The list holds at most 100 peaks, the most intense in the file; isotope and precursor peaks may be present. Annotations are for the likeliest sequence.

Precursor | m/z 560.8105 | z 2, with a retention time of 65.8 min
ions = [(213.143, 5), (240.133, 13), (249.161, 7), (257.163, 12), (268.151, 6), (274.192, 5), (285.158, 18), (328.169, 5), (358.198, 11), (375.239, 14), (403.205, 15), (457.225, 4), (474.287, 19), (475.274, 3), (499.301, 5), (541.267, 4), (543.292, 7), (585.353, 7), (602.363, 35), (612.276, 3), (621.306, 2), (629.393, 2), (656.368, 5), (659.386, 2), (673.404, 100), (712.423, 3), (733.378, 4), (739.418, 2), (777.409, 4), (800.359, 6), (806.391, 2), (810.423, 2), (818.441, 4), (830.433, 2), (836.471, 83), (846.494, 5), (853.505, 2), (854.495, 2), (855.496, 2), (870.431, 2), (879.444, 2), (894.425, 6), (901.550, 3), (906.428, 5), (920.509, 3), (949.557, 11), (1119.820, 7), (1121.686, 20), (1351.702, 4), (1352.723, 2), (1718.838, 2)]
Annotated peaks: [(274.192, "y(2)"), (375.239, "y(3)"), (602.363, "y(5)"), (673.404, "y(6)"), (836.471, "y(7)"), (949.557, "y(8)"), (475.274, "y(8)^2+"), (285.158, "b(3)"), (257.163, "a(3)")]
Peptide: GNLYAQVTVR (confidence 99%)
PTMs: none
Formula: C49H81N15O15
Precursor mass error: +2.5 ppm
Intensity explained: 56%
Backbone bonds with an ion: 6 of 9
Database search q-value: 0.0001
Order taken from the database: G1-N2, Q6-V7, V9-R10

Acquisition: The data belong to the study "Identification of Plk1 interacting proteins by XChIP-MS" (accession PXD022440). The sample is from Xenopus laevis. Recorded for this sample: material: chromatin immunoprecipitate from sperm nuclei replicated in egg extract; extract: formaldehyde cross-linked chromatin immunoprecipitation, in-gel tryptic digest. Proteolysis was carried out with trypsin. For these measurements the instrument was TripleTOF 4600.